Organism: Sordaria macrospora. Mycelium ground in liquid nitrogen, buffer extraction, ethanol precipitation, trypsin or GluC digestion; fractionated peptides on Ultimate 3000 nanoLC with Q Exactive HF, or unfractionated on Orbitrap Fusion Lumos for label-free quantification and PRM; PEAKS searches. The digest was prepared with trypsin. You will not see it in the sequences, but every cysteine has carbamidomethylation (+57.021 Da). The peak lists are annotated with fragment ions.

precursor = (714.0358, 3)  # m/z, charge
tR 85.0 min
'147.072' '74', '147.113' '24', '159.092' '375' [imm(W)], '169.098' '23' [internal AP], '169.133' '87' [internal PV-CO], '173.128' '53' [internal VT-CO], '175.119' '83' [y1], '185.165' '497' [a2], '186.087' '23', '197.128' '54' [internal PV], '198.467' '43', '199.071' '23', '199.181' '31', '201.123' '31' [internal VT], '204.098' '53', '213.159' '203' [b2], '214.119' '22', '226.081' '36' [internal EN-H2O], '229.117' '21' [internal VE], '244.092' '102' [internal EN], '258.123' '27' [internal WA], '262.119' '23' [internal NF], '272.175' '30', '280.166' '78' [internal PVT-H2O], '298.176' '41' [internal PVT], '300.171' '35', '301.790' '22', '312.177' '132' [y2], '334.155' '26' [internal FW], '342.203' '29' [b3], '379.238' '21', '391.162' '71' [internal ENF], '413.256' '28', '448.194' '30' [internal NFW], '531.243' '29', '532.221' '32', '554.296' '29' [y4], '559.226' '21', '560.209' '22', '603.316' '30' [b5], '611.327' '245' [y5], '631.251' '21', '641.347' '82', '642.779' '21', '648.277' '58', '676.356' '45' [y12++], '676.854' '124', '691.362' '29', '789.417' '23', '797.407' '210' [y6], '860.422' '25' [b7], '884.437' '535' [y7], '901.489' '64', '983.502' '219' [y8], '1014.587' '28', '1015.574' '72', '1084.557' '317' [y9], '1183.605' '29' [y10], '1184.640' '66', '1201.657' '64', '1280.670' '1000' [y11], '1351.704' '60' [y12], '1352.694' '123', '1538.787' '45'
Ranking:
1. LVENFWAPVTVSWGLEHR (confidence 0.99)
PTMs: none; Monoisotopic mass: 2139.0902 Da; Observed mass: 2139.086 Da